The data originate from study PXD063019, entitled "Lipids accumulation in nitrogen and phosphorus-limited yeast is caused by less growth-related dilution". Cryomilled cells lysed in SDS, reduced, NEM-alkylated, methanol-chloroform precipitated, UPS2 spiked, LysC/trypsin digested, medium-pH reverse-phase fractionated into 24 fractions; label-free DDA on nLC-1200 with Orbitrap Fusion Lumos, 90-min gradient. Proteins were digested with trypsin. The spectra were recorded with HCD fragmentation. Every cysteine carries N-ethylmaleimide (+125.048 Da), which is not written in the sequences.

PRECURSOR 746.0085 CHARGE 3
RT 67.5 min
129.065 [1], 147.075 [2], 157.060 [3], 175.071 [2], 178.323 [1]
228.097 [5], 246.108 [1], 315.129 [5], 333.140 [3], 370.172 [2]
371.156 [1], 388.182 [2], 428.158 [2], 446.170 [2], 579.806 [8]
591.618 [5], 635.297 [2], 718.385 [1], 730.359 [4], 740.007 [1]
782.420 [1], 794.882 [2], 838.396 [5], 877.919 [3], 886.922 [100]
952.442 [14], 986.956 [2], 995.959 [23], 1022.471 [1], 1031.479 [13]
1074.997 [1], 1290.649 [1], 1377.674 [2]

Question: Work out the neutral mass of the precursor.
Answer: Evaluating 3 × (m/z − 1.00728) gives 2235.004 Da.

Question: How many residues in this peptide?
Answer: Length: 19 residues.

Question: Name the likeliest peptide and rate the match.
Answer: SSASMPSEWDGRYPSIYFR
Estimated confidence: very strong, 99%

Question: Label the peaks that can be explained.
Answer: a2 (147.075) | b2-H2O (157.060) | b2 (175.071) | b3-H2O (228.097) | b3 (246.108) | b4-H2O (315.129) | b4 (333.140) | b5-H2O (446.170) | y9²⁺ (579.806) | y11²⁺ (730.359) | precursor-H2O³⁺ (740.007) | y6 (782.420) | y12²⁺ (794.882) | y13²⁺ (838.396) | y14-H2O²⁺ (877.919) | y14²⁺ (886.922) | y15²⁺ (952.442) | y16-H2O²⁺ (986.956) | y16²⁺ (995.959) | y17-H2O²⁺ (1022.471) | y17²⁺ (1031.479) | y18²⁺ (1074.997)